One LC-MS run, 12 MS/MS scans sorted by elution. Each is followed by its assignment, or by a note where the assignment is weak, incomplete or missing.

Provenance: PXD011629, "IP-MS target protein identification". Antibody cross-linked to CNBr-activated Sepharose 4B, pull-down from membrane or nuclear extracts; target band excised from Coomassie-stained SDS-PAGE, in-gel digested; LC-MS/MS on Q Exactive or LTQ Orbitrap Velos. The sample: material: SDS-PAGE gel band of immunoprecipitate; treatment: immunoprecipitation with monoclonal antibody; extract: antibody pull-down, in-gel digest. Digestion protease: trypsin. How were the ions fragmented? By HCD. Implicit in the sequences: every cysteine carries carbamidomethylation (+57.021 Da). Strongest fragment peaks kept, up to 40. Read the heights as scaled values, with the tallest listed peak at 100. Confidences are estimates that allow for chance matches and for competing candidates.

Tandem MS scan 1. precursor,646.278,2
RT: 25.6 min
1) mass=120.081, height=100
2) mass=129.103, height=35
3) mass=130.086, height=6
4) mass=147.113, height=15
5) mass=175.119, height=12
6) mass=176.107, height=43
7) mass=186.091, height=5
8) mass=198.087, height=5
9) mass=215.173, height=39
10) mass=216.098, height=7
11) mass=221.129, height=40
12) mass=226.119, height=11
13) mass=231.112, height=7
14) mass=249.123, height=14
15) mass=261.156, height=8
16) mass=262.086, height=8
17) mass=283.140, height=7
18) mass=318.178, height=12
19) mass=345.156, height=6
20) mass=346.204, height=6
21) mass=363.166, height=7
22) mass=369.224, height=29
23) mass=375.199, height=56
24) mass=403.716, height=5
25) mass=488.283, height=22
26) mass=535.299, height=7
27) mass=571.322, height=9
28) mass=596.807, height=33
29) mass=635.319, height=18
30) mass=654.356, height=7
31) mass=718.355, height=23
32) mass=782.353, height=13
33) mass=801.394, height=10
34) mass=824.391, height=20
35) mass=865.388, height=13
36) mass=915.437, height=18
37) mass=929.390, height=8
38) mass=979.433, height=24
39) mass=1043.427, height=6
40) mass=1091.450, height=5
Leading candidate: FTNM[+15.9949]MM[+31.9898]IGGNK
Confidence: 50%
Could also be: FTNM[+15.9949]M[+31.9898]MIGGNK 40%
The peaks do not settle the modification site.
Peak labels, assuming the first:
ion	m/z
y1	147.113
y2	261.156
y3	318.178
y4	375.199
y5	488.283
y7	782.353
y8	929.390
y9	1043.427
b2	249.123
b3	363.166
y1-18	129.103
y1-17	130.086
y8-64	865.388
y9-64	979.433
b2-18	231.112
b3-18	345.156
a2	221.129
internal-TN-18	198.087
internal-TN	216.098
internal-NM[+15.9949]	262.086
imm(F)	120.081

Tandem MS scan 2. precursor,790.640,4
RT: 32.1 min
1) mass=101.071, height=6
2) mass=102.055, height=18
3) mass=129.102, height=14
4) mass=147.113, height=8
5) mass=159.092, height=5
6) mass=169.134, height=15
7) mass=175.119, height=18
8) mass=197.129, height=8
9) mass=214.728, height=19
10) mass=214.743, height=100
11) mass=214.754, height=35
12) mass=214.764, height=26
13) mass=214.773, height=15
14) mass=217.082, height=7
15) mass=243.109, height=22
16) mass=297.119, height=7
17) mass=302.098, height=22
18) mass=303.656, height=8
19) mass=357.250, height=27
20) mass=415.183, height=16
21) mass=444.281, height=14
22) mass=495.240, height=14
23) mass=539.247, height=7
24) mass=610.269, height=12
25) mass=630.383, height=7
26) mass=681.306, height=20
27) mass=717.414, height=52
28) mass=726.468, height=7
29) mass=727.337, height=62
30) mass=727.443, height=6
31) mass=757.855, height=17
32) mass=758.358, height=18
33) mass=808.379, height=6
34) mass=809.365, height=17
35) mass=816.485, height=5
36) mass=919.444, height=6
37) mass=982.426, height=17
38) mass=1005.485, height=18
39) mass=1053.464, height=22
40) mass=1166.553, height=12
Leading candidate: GGQVSLTVHGTQQVHSPPEQSPVQAN[+0.9840]SSSSK
Confidence: 60%
Peak labels:
ion	m/z
y1	147.113
y5	495.240
y6	610.269
y7	681.306
y8	809.365
y10	1005.485
b3	243.109
y1-18	129.102
imm(Q)	101.071
imm(E)	102.055

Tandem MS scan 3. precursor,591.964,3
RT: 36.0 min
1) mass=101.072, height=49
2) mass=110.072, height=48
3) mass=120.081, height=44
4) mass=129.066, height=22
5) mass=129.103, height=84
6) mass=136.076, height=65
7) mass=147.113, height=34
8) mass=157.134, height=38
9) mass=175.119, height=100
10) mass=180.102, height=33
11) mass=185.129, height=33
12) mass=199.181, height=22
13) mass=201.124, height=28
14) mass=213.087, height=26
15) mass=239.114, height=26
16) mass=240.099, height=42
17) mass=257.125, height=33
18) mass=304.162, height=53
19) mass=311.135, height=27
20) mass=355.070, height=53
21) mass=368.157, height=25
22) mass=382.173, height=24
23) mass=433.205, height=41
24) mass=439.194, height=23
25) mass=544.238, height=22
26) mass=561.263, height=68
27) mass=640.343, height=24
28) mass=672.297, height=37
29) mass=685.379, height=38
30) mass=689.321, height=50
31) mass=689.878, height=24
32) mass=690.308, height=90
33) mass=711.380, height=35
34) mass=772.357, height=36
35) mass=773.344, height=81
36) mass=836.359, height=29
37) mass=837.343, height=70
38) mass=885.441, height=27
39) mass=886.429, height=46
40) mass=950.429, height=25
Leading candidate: LAQQQAALLM[+15.9949]Q[+0.9840]QEER
Confidence: 95%
PTMs: oxidation on M10 and deamidation on Q11 | Calculated monoisotopic mass: 1772.8727 Da | Matched intensity: 49% | Order not shown by the fragments: L1-A2, Q3-A6
Peak labels:
ion	m/z
y1	175.119
y2	304.162
y3	433.205
y4	561.263
y5	690.308
y6	837.343
y7	950.429
b2	185.129
b6	640.343
b7	711.380
y4-17	544.238
y5-18	672.297
y6-64	773.344
y7-64	886.429
a2	157.134
imm(Q)	101.072

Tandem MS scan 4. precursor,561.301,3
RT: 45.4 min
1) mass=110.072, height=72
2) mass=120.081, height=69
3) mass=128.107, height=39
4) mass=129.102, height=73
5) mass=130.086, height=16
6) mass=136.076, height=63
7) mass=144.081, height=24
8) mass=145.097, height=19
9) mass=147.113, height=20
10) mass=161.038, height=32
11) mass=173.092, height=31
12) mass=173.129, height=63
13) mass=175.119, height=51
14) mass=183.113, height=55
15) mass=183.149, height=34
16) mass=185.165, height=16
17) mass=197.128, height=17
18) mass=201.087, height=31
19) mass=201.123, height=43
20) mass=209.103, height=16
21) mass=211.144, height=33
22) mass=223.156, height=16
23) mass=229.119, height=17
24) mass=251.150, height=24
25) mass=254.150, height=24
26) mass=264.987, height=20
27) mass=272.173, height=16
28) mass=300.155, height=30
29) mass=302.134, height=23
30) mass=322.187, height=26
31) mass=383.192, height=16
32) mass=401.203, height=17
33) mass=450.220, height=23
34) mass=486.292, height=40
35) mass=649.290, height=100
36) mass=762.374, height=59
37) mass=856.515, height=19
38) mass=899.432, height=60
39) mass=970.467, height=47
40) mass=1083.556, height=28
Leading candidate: VTAEVVLAHLGGGS[+27.9949]TSR
Confidence: 35%
Could also be: VTAEVVLAHLGGGSTS[+27.9949]R 35%; VTAEVVLAHLGGGST[+27.9949]SR 15%
The peaks do not settle the modification site.
Peak labels, assuming the first:
ion	m/z
y1	175.119
y7	649.290
y8	762.374
y9	899.432
y9(2+)	450.220
y10	970.467
y11	1083.556
b2	201.123
b4	401.203
b2-18	183.113
b3-18	254.150
b4-18	383.192
a2	173.129
internal-TA-28	145.097
internal-TA	173.092
internal-AE	201.087
internal-AH	209.103
internal-HL-28	223.156
internal-EV	229.119
internal-HL	251.150
internal-AEV	300.155
internal-TAE	302.134
internal-LAH	322.187
imm(H)	110.072

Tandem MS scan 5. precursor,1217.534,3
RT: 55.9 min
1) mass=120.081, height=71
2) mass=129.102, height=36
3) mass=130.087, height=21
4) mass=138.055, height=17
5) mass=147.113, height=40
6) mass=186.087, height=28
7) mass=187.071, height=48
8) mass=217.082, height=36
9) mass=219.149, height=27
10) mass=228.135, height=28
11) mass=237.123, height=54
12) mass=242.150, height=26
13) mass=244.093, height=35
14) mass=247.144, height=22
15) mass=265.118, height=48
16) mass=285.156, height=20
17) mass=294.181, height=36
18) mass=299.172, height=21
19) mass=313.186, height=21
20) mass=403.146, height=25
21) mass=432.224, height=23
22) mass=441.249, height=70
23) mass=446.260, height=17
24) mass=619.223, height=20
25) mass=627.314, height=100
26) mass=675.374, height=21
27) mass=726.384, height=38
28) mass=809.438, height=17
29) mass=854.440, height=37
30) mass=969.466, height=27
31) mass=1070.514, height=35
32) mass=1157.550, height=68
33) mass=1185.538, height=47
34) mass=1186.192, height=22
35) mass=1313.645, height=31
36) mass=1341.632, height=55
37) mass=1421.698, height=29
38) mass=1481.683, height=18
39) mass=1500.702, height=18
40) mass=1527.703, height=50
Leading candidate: TDADSESDNSDNNTIFVQGLGEGVS[+27.9949]TDQVGEFFK
Confidence: 35%
Peak labels:
ion	m/z
y1	147.113
y2	294.181
y3	441.249
y5	627.314
y6	726.384
y7	854.440
y8	969.466
y9	1070.514
y10	1185.538
y12	1341.632
y14	1527.703
b2	217.082
b4	403.146
b6	619.223
y1-18	129.102
y1-17	130.087
internal-QG	186.087
internal-DA	187.071
internal-FV-28	219.149
internal-VQ	228.135
internal-DQ	244.093
internal-FV	247.144
internal-VQG	285.156
internal-QGL	299.172
internal-FVQG	432.224
imm(F)	120.081

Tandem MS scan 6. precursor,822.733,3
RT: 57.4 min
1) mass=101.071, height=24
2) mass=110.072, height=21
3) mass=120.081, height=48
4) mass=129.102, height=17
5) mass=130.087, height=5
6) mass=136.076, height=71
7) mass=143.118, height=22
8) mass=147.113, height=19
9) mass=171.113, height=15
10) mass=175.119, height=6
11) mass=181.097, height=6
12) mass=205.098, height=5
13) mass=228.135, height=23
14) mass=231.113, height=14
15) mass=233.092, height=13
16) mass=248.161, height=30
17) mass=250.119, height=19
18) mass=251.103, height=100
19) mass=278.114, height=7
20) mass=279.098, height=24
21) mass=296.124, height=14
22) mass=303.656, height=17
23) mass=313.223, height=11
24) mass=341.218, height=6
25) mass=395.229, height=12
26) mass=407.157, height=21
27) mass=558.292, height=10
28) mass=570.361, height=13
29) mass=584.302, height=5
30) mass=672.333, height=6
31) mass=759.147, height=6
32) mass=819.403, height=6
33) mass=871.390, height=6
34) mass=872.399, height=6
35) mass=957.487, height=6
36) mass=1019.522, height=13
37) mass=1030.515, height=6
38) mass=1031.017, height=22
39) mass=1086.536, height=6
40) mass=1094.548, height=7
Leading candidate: N[+0.9840]YQFDFLRPQHSLFNYFTK
Confidence: 95%
PTMs: deamidation on N1 | Calculated monoisotopic mass: 2465.1804 Da | Matched intensity: 68% | Order not shown by the fragments: N1-Y2, F4-H11, S12-L13
Peak labels:
ion	m/z
y1	147.113
y2	248.161
y3	395.229
y4	558.292
y5	672.333
y6	819.403
y8	1019.522
y16(2+)	1030.515
y17(2+)	1094.548
b2	279.098
b3	407.157
y1-18	129.102
y1-17	130.087
a2	251.103
internal-NY-28	250.119
internal-NY	278.114
imm(Q)	101.071
imm(H)	110.072
imm(F)	120.081
imm(Y)	136.076

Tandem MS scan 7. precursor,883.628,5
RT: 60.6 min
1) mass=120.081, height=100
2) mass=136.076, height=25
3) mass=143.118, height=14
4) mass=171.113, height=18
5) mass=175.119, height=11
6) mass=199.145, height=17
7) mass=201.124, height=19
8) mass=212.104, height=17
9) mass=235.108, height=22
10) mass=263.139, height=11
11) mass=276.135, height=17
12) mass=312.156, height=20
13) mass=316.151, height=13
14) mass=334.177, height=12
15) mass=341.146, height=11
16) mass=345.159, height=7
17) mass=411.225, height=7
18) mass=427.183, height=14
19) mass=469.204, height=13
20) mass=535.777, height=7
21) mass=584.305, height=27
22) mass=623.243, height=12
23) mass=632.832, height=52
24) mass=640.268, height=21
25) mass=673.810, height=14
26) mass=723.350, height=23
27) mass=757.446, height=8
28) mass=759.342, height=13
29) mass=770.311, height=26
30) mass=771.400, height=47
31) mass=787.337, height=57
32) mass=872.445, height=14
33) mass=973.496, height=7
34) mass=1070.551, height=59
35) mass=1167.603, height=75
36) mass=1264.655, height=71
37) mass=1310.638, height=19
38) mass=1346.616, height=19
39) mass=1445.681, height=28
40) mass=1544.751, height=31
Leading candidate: VAYAQIDWHDFVVVETVDFQPNEQGNFPPPTTPEELGAR as its M+1 isotope
Confidence: 85%
PTMs: none | Calculated monoisotopic mass: 4412.1026 Da | Matched intensity: 81% | Order not shown by the fragments: V1-A2, A4-F11, V14-F27, P33-A38
Peak labels:
ion	m/z
y1	175.119
y7	771.400
y8	872.445
y9	973.496
y10	1070.551
y10(2+)	535.777
y11	1167.603
y11(2+)	584.305
y12	1264.655
y12(2+)	632.832
b2	171.113
b3	334.177
b11	1346.616
b11(2+)	673.810
b12	1445.681
b12(2+)	723.350
b13	1544.751
a2	143.118
internal-VV	199.145
internal-TV	201.124
internal-PN	212.104
internal-AY	235.108
internal-FQ	276.135
internal-TVD	316.151
internal-PNE	341.146
internal-QPNE	469.204
internal-PNEQGN	640.268
imm(F)	120.081
imm(Y)	136.076

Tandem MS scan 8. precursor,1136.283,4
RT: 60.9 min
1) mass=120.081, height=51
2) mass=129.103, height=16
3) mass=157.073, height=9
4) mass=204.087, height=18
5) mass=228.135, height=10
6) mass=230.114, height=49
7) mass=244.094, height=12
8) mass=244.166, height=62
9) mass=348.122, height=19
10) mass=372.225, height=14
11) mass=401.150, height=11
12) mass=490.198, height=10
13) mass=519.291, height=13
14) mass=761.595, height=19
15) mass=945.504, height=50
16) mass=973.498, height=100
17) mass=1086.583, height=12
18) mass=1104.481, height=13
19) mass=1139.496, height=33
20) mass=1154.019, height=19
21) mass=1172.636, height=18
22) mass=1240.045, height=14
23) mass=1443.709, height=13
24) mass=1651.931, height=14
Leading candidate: LLKMKDWAAM[+15.9949]LGEDITDDDNLELEMNSESENGAYLDNPPK as its M+1 isotope
Confidence: 20%
Could also be: LLKM[+15.9949]KDWAAMLGEDITDDDNLELEMNSESENGAYLDNPPK as its M+1 isotope 15%; LLKMKDWAAMLGEDITDDDNLELEM[+15.9949]NSESENGAYLDNPPK as its M+1 isotope 10%
The peaks do not settle the modification site.
Peak labels, assuming the first:
ion	m/z
y2	244.166
y4(2+)	228.135
y22(2+)	1240.045
y1-18	129.103

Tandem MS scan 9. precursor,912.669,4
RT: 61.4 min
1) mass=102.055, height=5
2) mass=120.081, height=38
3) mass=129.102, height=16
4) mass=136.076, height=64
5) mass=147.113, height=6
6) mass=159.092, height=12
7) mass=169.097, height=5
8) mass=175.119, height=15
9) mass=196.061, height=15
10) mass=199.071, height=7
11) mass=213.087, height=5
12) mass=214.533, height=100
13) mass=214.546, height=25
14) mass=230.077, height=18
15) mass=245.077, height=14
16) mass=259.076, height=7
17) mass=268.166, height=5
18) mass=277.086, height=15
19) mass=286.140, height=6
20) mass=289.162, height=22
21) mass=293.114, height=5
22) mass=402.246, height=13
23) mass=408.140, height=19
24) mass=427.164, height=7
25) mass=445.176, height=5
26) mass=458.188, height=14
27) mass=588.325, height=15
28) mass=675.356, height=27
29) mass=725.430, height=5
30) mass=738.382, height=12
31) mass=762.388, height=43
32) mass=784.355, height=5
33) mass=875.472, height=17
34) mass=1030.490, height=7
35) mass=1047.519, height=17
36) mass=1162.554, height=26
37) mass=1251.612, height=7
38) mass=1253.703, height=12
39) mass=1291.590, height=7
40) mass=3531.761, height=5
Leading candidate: EM[+15.9949]PAVLVFKDETYFVYDEYEDGDLSSWINR as its M+1 isotope
Confidence: 90%
PTMs: oxidation on M2 | Calculated monoisotopic mass: 3645.6497 Da | Matched intensity: 65% | Order not shown by the fragments: E1-M2, P3-A4, V5-Y19, G22-D23
Peak labels:
ion	m/z
y1	175.119
y2	289.162
y3	402.246
y4	588.325
y5	675.356
y6	762.388
y7	875.472
y9	1047.519
y10	1162.554
y11	1291.590
b2	277.086
b4	445.176
y9-17	1030.490
b2-64	213.087
b2-18	259.076
b4-18	427.164
b7-18	738.382
a1	102.055
internal-PA	169.097
internal-DE	245.077
internal-PAV	268.166
internal-GDL	286.140
internal-EY	293.114
internal-YDE	408.140
imm(F)	120.081
imm(Y)	136.076
imm(W)	159.092

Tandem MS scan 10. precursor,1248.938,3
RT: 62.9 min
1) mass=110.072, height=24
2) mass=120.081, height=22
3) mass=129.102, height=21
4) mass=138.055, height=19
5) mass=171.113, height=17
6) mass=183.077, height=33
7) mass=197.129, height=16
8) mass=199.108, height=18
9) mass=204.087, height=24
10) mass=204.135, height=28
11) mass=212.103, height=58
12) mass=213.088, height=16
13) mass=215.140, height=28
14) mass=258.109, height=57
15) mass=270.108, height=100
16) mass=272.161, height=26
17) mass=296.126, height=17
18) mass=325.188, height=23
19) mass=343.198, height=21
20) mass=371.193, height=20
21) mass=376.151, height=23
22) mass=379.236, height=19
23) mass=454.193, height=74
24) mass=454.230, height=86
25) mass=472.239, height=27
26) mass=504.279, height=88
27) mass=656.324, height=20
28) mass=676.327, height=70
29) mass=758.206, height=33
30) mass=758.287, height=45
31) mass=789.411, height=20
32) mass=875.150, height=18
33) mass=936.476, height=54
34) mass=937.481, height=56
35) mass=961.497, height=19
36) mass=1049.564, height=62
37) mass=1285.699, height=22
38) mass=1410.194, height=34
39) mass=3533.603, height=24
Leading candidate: EAGLTPSPGDPM[+15.9949]AGGGPQANPDYLFHVIFLGDSNVGK as its M+3 isotope
Confidence: 70%
Could also be: EAGLTPSP[+15.9949]GDPMAGGGPQANPDYLFHVIFLGDSNVGK as its M+3 isotope 15%
The peaks do not settle the modification site.
Peak labels, assuming the first:
ion	m/z
y2	204.135
y5	504.279
y7	676.327
y8	789.411
y9	936.476
y10	1049.564
y12	1285.699
b3	258.109
b4	371.193
b5	472.239
b7	656.324
y1-18	129.102
b2-18	183.077
b5-18	454.230
a4	343.198
internal-GL	171.113
internal-LT-18	197.129
internal-TP	199.108
internal-NP	212.103
internal-DP	213.088
internal-LT	215.140
internal-PGD	270.108
internal-GLT	272.161
internal-PDY	376.151
internal-PSPGD	454.193
imm(H)	110.072
imm(F)	120.081
y9 isotope	937.481

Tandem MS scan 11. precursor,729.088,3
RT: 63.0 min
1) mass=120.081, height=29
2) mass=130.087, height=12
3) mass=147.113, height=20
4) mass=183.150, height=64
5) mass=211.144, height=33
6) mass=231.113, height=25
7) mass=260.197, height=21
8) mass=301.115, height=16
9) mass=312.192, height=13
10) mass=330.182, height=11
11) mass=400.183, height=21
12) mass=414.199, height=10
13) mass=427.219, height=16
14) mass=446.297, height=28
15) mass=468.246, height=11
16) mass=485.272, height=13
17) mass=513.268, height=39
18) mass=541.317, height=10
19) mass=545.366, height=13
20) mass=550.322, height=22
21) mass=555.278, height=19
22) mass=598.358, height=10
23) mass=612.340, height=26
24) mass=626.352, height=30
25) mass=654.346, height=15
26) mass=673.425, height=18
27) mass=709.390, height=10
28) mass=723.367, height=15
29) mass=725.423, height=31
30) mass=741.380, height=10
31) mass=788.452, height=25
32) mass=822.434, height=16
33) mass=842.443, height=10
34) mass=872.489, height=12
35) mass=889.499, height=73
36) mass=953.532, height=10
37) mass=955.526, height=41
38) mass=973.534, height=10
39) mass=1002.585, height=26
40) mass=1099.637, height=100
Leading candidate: LN[+0.9840]GQVLVFTLPLTDQVSVIK
Confidence: 98%
PTMs: deamidation on N2 | Calculated monoisotopic mass: 2184.2406 Da | Matched intensity: 85% | Order not shown by the fragments: L1-Q4, S17-V18
Peak labels:
ion	m/z
y1	147.113
y2	260.197
y4	446.297
y5	545.366
y6	673.425
y7	788.452
y8	889.499
y9	1002.585
y10	1099.637
y10(2+)	550.322
b4	414.199
b5	513.268
b6	626.352
b7	725.423
b8	872.489
b9	973.534
y1-17	130.087
y10-18(2+)	541.317
b9-18	955.526
a5	485.272
a6	598.358
internal-LP-28	183.150
internal-LP	211.144
internal-N[+0.9840]GQ	301.115
internal-TLP	312.192
internal-N[+0.9840]GQV	400.183
internal-PLTD	427.219
internal-PLTDQ	555.278
internal-PLTDQV	654.346
imm(F)	120.081

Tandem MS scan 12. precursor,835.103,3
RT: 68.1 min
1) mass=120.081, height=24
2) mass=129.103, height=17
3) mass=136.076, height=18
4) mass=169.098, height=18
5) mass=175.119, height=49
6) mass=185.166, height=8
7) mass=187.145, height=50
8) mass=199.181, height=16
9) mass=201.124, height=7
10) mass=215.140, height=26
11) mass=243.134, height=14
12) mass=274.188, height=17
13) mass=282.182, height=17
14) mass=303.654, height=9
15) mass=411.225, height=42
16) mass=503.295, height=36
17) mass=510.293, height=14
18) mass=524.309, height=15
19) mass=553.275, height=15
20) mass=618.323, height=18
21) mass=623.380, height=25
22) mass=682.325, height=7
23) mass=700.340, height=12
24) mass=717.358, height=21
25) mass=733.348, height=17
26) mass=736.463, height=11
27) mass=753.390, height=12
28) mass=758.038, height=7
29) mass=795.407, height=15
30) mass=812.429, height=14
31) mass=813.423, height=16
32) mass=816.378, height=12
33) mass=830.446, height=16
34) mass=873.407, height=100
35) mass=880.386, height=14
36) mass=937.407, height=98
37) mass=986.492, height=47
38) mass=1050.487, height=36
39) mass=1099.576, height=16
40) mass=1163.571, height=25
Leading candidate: TLSNMGILPALEVILGM[+15.9949]DDTQVR as its M+1 isotope
Confidence: 99%
PTMs: oxidation on M17 | Calculated monoisotopic mass: 2501.2869 Da | Matched intensity: 80% | Order not shown by the fragments: T1-L2, S3-I7, P9-V13, T20-Q21
Peak labels:
ion	m/z
y1	175.119
y2	274.188
y4	503.295
y5	618.323
y6	733.348
y7	880.386
y8	937.407
y9	1050.487
y10	1163.571
b2	215.140
b7	717.358
b8	830.446
y8-64	873.407
y9-64	986.492
y10-64	1099.576
b7-17	700.340
b8-18	812.429
b8-17	813.423
a2	187.145
internal-PA	169.098
internal-LS	201.124
internal-LE	243.134
internal-LPA	282.182
internal-PALE	411.225
internal-PALEV	510.293
internal-PALEVI	623.380